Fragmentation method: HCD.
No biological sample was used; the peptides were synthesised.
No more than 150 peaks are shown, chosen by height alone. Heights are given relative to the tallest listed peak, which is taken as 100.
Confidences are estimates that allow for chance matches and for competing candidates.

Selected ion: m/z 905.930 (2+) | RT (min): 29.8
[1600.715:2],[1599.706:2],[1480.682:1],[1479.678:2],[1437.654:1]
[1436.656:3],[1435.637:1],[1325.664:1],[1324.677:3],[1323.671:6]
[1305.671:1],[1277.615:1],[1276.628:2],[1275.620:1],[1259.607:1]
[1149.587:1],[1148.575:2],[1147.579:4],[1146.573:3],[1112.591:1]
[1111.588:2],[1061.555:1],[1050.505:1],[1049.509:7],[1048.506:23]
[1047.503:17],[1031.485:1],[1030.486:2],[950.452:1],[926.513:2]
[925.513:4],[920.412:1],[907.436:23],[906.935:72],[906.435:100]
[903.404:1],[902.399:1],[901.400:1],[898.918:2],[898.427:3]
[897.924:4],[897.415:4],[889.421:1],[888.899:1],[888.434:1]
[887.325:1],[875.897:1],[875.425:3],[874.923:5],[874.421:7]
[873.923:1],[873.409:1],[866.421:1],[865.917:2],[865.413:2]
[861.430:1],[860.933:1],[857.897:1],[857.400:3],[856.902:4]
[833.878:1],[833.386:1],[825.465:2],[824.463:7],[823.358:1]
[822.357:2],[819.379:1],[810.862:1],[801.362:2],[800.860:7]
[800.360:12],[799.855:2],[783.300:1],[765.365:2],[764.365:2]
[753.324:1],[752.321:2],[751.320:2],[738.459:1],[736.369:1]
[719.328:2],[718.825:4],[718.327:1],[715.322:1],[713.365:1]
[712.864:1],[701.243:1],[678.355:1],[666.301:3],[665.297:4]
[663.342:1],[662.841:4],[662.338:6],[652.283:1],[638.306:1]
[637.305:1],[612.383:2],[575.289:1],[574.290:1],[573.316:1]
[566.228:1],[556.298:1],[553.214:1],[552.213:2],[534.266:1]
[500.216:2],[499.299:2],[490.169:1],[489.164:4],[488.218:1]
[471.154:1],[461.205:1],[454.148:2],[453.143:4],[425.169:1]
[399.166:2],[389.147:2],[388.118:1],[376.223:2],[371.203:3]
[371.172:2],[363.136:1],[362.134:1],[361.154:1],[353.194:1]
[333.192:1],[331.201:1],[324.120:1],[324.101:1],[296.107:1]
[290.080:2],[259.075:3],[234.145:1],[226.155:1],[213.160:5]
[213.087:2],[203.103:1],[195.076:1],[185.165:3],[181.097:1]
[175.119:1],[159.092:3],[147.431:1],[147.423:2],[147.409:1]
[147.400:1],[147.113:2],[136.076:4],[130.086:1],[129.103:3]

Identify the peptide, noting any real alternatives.
VLYC(cam)EVPKAGC(cam)SNWK
Match confidence: fairly high, 90%

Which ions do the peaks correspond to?
129.103 (y1-H2O+), 130.086 (y1-NH3+), 136.076 (immonium Y), 147.113 (y1+), 159.092 (immonium W), 185.165 (a2+), 213.160 (b2+), 333.192 (y2+), 376.223 (b3+), 389.147 (internal C(cam)EV), 453.143 (internal YC(cam)E), 454.148 (internal YC(cam)E 13C), 534.266 (y4+), 552.213 (internal YC(cam)EV), 553.214 (internal YC(cam)EV 13C), 566.228 (internal LYC(cam)E), 637.305 (a5+), 665.297 (b5+), 666.301 (b5+ 13C), 718.327 (y12++), 736.369 (a6+), 751.320 (y6+), 752.321 (y6+ 13C), 753.324 (y6+ 13C2), 764.365 (b6+), 799.855 (y13++), 822.357 (y7+), 823.358 (y7+ 13C), 897.415 (precursor-NH3++), 897.924 (precursor-NH3++ 13C), 898.427 (precursor-NH3++ 13C2), 950.452 (y8+), 1030.486 (y9-NH3+), 1031.485 (y9-NH3+ 13C), 1047.503 (y9+), 1146.573 (y10+), 1147.579 (y10+ 13C), 1148.575 (y10+ 13C2), 1149.587 (y10+ 13C3), 1275.620 (y11+), 1435.637 (y12+)